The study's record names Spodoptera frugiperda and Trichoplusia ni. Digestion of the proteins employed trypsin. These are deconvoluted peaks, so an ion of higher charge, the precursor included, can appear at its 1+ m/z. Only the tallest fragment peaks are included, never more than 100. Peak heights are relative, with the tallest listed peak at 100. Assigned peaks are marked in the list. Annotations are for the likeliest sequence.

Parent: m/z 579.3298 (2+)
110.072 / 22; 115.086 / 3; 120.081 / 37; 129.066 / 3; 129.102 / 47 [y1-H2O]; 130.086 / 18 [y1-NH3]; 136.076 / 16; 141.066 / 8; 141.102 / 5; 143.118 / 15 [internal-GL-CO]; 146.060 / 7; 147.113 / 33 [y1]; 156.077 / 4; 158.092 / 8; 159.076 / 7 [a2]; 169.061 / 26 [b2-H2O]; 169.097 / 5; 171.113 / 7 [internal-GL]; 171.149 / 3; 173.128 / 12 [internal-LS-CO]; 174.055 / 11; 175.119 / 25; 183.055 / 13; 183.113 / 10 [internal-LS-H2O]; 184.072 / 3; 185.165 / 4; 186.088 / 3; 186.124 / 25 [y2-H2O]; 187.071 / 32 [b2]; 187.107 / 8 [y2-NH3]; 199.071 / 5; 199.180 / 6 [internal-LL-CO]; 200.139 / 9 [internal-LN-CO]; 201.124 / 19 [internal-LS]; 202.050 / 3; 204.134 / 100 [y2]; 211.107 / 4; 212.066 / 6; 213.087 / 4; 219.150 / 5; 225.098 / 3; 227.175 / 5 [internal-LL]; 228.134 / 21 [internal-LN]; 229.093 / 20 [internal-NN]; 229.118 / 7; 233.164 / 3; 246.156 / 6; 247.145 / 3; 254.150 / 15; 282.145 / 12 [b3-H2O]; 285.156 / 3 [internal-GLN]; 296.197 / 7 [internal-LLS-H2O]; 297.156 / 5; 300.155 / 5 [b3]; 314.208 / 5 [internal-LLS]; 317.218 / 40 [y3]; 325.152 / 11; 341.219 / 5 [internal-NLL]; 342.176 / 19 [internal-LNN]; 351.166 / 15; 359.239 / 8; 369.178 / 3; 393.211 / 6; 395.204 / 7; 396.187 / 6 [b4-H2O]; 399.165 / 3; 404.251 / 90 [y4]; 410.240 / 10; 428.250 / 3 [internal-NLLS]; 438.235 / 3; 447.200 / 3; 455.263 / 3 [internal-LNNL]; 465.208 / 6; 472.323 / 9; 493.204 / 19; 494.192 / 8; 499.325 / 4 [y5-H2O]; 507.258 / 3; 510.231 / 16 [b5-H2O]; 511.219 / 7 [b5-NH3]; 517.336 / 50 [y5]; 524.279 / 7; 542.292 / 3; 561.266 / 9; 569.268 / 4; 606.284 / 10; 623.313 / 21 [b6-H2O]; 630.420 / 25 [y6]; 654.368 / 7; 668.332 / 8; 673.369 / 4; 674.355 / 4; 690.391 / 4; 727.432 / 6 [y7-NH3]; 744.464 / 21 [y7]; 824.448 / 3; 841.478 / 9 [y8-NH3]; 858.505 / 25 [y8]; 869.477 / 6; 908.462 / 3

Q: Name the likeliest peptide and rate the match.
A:
  EGLNNLLSLGK (prob. 99%)

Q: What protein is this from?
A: SFRICE_001439 (SFRICE_001439, A0A2H1V4E4, Spodoptera frugiperda), residues 47 to 57 (not unique: other genes encoding it, 1).

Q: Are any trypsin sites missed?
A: Count: 0.

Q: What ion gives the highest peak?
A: The annotation at m/z 204.134 is y2, which stands for the last 2 residues (GK), charge 1+.